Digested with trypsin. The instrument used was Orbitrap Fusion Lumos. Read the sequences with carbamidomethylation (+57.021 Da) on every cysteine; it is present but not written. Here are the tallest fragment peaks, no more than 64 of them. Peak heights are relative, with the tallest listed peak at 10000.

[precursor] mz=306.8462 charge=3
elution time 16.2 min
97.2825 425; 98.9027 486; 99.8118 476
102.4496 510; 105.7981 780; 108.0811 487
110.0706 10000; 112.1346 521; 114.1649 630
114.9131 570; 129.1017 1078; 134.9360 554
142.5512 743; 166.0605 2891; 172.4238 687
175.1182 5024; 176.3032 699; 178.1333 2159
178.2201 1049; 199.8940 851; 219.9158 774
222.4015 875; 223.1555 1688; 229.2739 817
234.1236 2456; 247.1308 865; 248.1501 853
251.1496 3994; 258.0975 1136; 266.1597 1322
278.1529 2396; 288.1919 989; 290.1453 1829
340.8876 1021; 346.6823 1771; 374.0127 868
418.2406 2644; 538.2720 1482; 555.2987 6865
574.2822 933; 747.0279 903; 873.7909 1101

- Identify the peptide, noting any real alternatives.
  - ILHHKDR [secure]

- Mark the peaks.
  imm(H) (110.0706), y1 (175.1182), b4^2+ (251.1496), int(HK) (266.1597), y4^2+ (278.1529), y2 (290.1453), y5^2+ (346.6823), y3 (418.2406), y4-NH3 (538.2720), y4 (555.2987)

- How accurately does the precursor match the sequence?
  -3.0 ppm, based on a calculated m/z of 306.8471.

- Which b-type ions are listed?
  b4.

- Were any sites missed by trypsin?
  Cleavage was missed after K5, for a total of 1.

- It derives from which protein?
  L-aspartate oxidase (Fjoh_4056, A5FCK2), residues 124 to 130.